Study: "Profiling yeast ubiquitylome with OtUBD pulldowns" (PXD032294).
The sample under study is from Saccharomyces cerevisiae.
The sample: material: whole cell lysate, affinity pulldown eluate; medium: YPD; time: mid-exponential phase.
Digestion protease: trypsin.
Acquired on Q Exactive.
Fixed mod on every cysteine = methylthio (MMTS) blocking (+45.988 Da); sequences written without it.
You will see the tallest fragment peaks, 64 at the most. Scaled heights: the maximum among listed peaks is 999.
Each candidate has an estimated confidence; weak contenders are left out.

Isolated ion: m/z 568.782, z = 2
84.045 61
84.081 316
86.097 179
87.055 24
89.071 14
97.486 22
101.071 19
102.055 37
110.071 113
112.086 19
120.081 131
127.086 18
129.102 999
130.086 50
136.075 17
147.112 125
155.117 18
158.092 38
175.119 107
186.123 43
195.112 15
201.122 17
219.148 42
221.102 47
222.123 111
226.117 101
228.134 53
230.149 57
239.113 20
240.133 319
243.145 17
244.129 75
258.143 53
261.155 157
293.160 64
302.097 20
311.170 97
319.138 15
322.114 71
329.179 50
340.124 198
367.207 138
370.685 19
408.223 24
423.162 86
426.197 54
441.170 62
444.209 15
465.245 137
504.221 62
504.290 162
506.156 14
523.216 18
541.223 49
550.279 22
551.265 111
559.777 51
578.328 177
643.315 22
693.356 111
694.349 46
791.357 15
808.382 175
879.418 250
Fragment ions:
y1+ +K	147.11
y2+ +N	261.16
y3+ +F	408.22
y4+ +G	465.25
y5+ +I	578.33
y6+ +D	693.36
y7+ +N[Deamidated]	808.38
y8+ +A	879.42
b2+ +EK	258.14
b3+ +A	329.18
b4+ +N[Deamidated]	444.21
y1-H2O+	129.10
y1-NH3+	130.09
y2-H2O+	243.15
y2-NH3+	244.13
y7-NH3+	791.36
b2-H2O+	240.13
b3-H2O+	311.17
b4-H2O+	426.20
b5-H2O+	541.22
a1+	102.06
a2+	230.15
prec-H2O++	559.78
AN[Deamidated]D internal	302.10
GFN internal	319.14
imm. E-H2O	84.05
imm. K-NH3	84.08
imm. L/I	86.10
imm. N	87.06
imm. F	120.08
Candidate: EKAN[Deamidated]DIGFNK (0.99)
PTMs: deamidation on N4 | Formula: C49H77N13O18 | Matched intensity: 67% | Cleavages seen: 8 of 9 | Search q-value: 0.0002 | Protein match: Small ribosomal subunit protein uS14A (RPS29A, P41057) | Residues: 45-54 | Protein's organism: Saccharomyces cerevisiae | Neutral mass: 1135.549 Da | Residues the ladder does not order: E1-K2